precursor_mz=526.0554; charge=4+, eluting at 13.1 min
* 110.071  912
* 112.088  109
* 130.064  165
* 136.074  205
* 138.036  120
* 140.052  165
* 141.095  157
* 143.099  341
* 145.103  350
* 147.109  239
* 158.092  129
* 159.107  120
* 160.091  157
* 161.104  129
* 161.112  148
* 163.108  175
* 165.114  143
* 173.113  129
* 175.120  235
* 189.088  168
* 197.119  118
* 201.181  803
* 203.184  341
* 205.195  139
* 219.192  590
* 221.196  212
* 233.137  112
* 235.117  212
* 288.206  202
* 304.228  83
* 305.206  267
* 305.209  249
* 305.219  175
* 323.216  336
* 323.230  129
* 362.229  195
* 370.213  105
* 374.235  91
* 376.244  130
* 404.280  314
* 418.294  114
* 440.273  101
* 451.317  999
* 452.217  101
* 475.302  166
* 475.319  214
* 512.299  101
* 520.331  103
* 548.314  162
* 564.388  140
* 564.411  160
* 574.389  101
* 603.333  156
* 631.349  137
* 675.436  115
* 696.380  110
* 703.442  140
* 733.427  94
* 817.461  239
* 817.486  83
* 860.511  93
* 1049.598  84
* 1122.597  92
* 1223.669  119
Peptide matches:
* [+304.2054]-VAVENPHATVSQLK[+304.2054] (prob. 0.99)
Formula: C79[13C]14H157N25[15N]2O27 | Monoisotopic mass: 2100.2153 Da | Bonds covered: 8 of 13 | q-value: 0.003 | Measured neutral mass: 2100.192 Da | Order not fixed by the main ion series: P6-T9, V10-Q12
Identified fragments:
* 110.071  912 "imm H"
* 112.088  109 "?"
* 130.064  165 "?"
* 136.074  205 "?"
* 138.036  120 "?"
* 140.052  165 "?"
* 141.095  157 "?"
* 143.099  341 "?"
* 145.103  350 "?"
* 147.109  239 "?"
* 158.092  129 "?"
* 159.107  120 "?"
* 160.091  157 "?"
* 161.104  129 "?"
* 161.112  148 "?"
* 163.108  175 "?"
* 165.114  143 "?"
* 173.113  129 "?"
* 175.120  235 "?"
* 189.088  168 "?"
* 197.119  118 "?"
* 201.181  803 "?"
* 203.184  341 "?"
* 205.195  139 "?"
* 219.192  590 "?"
* 221.196  212 "?"
* 233.137  112 "?"
* 235.117  212 "?"
* 288.206  202 "?"
* 304.228  83 "?"
* 305.206  267 "?"
* 305.209  249 "?"
* 305.219  175 "?"
* 323.216  336 "?"
* 323.230  129 "?"
* 362.229  195 "?"
* 370.213  105 "?"
* 374.235  91 "?"
* 376.244  130 "?"
* 404.280  314 "b1"
* 418.294  114 "?"
* 440.273  101 "?"
* 451.317  999 "y1"
* 452.217  101 "?"
* 475.302  166 "?"
* 475.319  214 "b2"
* 512.299  101 "?"
* 520.331  103 "?"
* 548.314  162 "?"
* 564.388  140 "?"
* 564.411  160 "y2"
* 574.389  101 "b3"
* 603.333  156 "b9-H2O++"
* 631.349  137 "?"
* 675.436  115 "y3-NH3"
* 696.380  110 "b11-H2O++"
* 703.442  140 "b4"
* 733.427  94 "?"
* 817.461  239 "b5"
* 817.486  83 "?"
* 860.511  93 "?"
* 1049.598  84 "?"
* 1122.597  92 "?"
* 1223.669  119 "b9"

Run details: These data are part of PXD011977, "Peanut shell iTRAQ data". Sample source (organism): Arachis hypogaea. Sample details: run type: fraction series; material: shell; extract: high-pH reversed-phase peptide fraction; itraq channels: mixed treatment conditions. Proteolysis: trypsin. Spectrometer: TripleTOF 5600.